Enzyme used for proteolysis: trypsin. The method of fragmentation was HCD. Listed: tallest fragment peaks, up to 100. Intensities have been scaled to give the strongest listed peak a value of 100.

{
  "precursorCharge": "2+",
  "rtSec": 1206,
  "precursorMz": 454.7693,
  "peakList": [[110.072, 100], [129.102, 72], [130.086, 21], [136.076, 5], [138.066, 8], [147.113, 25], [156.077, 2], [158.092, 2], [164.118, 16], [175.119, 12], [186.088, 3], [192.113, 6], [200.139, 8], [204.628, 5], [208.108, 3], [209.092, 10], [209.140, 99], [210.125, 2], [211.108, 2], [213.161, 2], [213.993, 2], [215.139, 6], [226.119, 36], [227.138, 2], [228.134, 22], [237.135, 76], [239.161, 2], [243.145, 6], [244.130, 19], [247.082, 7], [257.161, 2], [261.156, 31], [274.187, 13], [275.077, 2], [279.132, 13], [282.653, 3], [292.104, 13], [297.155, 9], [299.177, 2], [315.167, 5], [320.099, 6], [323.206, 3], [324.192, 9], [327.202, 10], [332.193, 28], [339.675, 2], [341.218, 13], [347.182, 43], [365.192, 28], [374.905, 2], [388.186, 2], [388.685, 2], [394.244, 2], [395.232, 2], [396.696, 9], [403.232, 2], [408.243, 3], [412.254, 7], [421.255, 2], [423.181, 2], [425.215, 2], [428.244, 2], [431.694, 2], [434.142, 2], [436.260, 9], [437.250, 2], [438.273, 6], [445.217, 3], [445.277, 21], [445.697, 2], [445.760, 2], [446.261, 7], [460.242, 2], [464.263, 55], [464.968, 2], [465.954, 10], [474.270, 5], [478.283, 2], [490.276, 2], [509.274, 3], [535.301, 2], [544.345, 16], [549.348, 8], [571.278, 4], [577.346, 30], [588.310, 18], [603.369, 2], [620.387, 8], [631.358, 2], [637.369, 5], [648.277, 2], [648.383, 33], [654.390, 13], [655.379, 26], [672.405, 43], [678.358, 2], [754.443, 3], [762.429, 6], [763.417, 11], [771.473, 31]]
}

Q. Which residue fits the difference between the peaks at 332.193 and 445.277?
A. Here the gap is 113.084, a match for leucine or isoleucine (L/I) with its residue mass of 113.084.

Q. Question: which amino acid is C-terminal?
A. Lysine (K)

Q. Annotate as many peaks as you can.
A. 147.11 [y1 +K] | 261.16 [y2 +N] | 332.19 [y3 +A] | 445.28 [y4 +L] | 544.35 [y5 +V] | 672.41 [y6 +Q] | 771.47 [y7 +V] | 237.14 [b2 +HV] | 365.19 [b3 +Q] | 464.26 [b4 +V] | 577.35 [b5 +L] | 648.38 [b6 +A] | 762.43 [b7 +N] | 129.10 [y1-H2O] | 130.09 [y1-NH3] | 243.15 [y2-H2O] | 244.13 [y2-NH3] | 315.17 [y3-NH3] | 655.38 [y6-NH3] | 754.44 [y7-NH3] | 347.18 [b3-H2O] | 631.36 [b6-NH3] | 209.14 [a2] | 549.35 [a5] | 620.39 [a6] | 445.76 [p-H2O++] | 446.26 [p-NH3++] | 158.09 [AN-CO internal] | 186.09 [AN internal] | 200.14 [VQ-CO internal] | 213.16 [VL internal] | 228.13 [VQ internal] | 327.20 [VQV internal] | 341.22 [QVL internal] | 412.25 [QVLA internal] | 110.07 [H immonium]

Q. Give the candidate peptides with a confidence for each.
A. {"HVQVLANK": "confident"}

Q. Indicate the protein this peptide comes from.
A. Fibroblast growth factor 8 (FGF8, P55075), residues 82 to 89.

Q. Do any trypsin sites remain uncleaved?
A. No.

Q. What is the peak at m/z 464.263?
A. Assignment for m/z 464.263: b4, i.e. the first 4 residues (HVQV), charge 1+.